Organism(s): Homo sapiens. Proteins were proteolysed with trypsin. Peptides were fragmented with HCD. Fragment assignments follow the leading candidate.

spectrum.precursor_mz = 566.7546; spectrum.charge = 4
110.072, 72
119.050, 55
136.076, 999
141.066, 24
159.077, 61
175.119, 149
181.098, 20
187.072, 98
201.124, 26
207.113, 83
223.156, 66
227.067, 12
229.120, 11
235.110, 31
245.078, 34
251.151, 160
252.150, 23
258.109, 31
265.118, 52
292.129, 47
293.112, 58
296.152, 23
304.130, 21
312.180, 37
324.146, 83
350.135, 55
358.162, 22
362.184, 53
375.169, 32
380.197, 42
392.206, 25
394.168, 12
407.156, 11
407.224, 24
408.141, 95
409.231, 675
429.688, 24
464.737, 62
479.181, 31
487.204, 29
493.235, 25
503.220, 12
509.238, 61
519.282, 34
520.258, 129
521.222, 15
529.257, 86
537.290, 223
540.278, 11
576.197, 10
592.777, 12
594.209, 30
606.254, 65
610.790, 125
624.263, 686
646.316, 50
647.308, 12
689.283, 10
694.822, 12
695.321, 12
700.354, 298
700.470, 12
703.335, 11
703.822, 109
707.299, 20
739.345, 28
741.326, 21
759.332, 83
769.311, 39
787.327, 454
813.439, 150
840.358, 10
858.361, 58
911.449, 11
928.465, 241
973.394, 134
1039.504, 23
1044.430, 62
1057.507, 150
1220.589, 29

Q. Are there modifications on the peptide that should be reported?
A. Yes. Modification entry: deamidation on Q11.

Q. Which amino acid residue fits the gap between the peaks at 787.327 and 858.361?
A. Gap 71.034: alanine (A), residue mass 71.037.

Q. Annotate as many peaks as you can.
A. 110.072 is imm(H), 136.076 is imm(Y), 159.077 is int. AD-CO, 175.119 is y(1)+, 187.072 is int. AD, 201.124 is int. DL-CO, 207.113 is int. YA-CO, 223.156 is a(2)+, 227.067 is int. ED-H2O, 229.120 is int. DL, 235.110 is int. YA, 245.078 is int. ED, 251.151 is b(2)+, 258.109 is int. ADA, 265.118 is int. YQ[Deamidated]-CO, 292.129 is int. YQ, 293.112 is int. YQ[Deamidated], 312.180 is y(2)+, 350.135 is int. DYA, 358.162 is int. Q[Deamidated]DL, 362.184 is b(3)-H2O+, 380.197 is b(3)+, 392.206 is y(3)-NH3+, 394.168 is b(6)++, 407.224 is y(6)++, 408.141 is int. EDY, 409.231 is y(3)+, 429.688 is b(7)++, 464.737 is y(7)++, 479.181 is int. EDYA, 487.204 is b(8)++, 493.235 is y(12)+++, 509.238 is b(4)+, 519.282 is y(4)-H2O+, 521.222 is int. YQ[Deamidated]DL, 529.257 is y(8)++, 537.290 is y(4)+, 606.254 is b(5)-H2O+, 610.790 is y(9)++, 624.263 is b(5)+, 646.316 is y(10)++, 694.822 is y(11)-H2O++, 695.321 is y(11)-H2O++ isotope, 700.354 is y(5)+, 703.822 is y(11)++, 739.345 is y(12)++, 759.332 is a(6)+, 769.311 is b(6)-H2O+, 787.327 is b(6)+, 813.439 is y(6)+, 840.358 is b(7)-H2O+, 858.361 is b(7)+, 928.465 is y(7)+, 973.394 is b(8)+, 1039.504 is y(8)-H2O+, 1044.430 is b(9)+, 1057.507 is y(8)+

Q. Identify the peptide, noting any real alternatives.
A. HLEEDYADAYQ[Deamidated]DLYQPHR
How sure: very high